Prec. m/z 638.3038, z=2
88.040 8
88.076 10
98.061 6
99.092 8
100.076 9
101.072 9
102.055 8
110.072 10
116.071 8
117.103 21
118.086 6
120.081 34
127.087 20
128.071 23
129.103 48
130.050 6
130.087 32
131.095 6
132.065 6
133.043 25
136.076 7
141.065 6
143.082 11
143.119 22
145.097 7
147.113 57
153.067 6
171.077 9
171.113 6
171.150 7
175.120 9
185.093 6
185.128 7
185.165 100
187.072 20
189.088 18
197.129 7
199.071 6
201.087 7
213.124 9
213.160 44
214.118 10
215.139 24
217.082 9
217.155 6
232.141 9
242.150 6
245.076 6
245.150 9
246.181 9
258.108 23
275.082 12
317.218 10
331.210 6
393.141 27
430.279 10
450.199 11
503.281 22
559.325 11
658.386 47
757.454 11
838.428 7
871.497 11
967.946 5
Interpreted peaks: 175.120 y1 +R, 232.141 y2 +G, 331.210 y3 +V, 430.279 y4 +V, 559.325 y5 +E, 658.386 y6 +V, 757.454 y7 +V, 871.497 y8 +N, 245.076 b2 +DE, 88.040 a1, 217.082 a2, 102.055 immonium E, 133.043 immonium C(cam)
Leading candidate: DEC(+57.02)NVVEVVGR
Estimated probability: 90%
Alternative assignments: none close
Mods: carbamidomethylation on C3; Chemical formula: C51H86N16O20S; Share of listed intensity explained: 17%; Bond coverage: 9 of 10; Protein: Nucleoplasmin-3 (NPM3, H0ZI50); Position in protein: 110-120; Protein's organism: Taeniopygia guttata

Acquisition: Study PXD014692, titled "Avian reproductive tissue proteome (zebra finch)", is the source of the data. Taxon: Taeniopygia guttata. The protease used was trypsin. Fragmentation: HCD; instrument: Q Exactive.